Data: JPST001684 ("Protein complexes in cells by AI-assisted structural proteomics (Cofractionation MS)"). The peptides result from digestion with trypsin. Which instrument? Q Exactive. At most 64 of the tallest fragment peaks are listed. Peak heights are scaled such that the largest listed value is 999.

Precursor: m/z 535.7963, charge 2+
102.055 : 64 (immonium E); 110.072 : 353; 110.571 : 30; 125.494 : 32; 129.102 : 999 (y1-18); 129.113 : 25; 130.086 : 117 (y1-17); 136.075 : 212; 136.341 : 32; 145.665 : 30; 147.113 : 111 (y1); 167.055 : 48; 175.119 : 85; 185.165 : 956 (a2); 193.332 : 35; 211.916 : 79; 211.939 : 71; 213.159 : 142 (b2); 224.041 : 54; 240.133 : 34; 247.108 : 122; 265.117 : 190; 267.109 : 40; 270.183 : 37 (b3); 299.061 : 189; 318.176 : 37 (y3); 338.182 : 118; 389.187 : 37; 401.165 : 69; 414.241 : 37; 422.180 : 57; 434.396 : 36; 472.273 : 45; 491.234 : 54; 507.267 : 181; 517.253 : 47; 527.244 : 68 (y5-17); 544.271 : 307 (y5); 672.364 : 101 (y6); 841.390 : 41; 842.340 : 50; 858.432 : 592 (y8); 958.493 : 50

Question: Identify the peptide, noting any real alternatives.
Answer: IVGEKPEGNK [near certain, 99%]

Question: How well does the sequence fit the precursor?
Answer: Error in ppm: +1.2 (calculated m/z 535.7957).

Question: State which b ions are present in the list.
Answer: b2 and b3.

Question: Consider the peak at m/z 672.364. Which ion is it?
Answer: m/z 672.364 is y6: the last 6 residues (KPEGNK), charge 1+.